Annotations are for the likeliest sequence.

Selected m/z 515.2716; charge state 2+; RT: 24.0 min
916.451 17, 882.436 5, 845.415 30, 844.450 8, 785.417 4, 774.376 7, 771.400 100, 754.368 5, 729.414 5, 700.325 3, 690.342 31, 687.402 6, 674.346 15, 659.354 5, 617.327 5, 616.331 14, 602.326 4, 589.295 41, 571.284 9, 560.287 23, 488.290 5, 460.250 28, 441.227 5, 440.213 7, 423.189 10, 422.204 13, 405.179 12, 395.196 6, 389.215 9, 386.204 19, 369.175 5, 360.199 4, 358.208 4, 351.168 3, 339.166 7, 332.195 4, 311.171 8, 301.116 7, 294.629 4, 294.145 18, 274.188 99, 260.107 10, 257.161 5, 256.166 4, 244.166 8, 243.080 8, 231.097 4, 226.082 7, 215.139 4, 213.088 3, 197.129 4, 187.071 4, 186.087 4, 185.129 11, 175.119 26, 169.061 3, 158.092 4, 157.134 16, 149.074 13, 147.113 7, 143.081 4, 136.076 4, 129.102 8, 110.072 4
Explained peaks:
m/z 175.119: y(1) +R
m/z 360.199: y(3) +GQ
m/z 602.326: y(5) +EL
m/z 774.376: y(7) +GD
m/z 845.415: y(8) +A
m/z 916.451: y(9) +A
m/z 185.129: b(2) +LA
m/z 256.166: b(3) +A
m/z 158.092: y(1)-17
m/z 700.325: y(6)-17
m/z 157.134: a(2)
Leading candidate: LAAGDELGQR [99%]
Modified residues: none
Formula: C42H72N14O16
Theoretical neutral mass: 1028.5251 Da
Mass error: +3.5 ppm
Matched intensity: 16%
Bonds covered: 6 of 9
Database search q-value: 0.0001
Precursor neutral mass: 1028.529 Da
Order taken from the database: G4-D5, E6-L7, G8-Q9

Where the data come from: The biological source of the sample is Moorella thermoacetica ATCC 39073. Experimental condition: strain: ATCC 39073. Digestion protease: trypsin. For these measurements the instrument was Orbitrap Fusion Lumos and fragmentation was done by HCD.